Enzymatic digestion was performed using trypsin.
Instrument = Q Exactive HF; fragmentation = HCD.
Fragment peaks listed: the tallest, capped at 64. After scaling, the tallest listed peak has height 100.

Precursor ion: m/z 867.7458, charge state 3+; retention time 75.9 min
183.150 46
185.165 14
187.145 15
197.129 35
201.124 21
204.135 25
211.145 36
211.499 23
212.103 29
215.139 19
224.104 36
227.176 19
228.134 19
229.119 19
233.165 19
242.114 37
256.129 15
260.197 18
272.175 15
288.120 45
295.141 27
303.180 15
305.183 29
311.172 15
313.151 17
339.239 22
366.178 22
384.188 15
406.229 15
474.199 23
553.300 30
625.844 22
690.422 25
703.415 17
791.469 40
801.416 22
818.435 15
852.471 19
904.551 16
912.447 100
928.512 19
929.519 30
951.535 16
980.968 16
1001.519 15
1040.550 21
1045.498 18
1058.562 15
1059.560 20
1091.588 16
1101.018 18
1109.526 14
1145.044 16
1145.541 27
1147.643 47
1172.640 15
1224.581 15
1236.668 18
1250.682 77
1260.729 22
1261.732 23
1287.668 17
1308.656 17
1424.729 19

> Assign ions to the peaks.
y2 204.135
y3 305.183
y4 406.229
y5 553.300
y8 912.447
y9 1040.550
y11 1250.682
y11++ 625.844
y14++ 801.416
y17++ 980.968
y19++ 1109.526
y20++ 1145.044
b3 242.114
b4 313.151
b5 384.188
y19-NH3++ 1101.018
b3-H2O 224.104
b4-H2O 295.141
b5-H2O 366.178
int(PSA) 256.129
int(PIK) 339.239
y20++ 13C 1145.541

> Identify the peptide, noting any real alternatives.
GPSAAEQEDDFGFPIKPFDFTTGK
Match probability: 0.99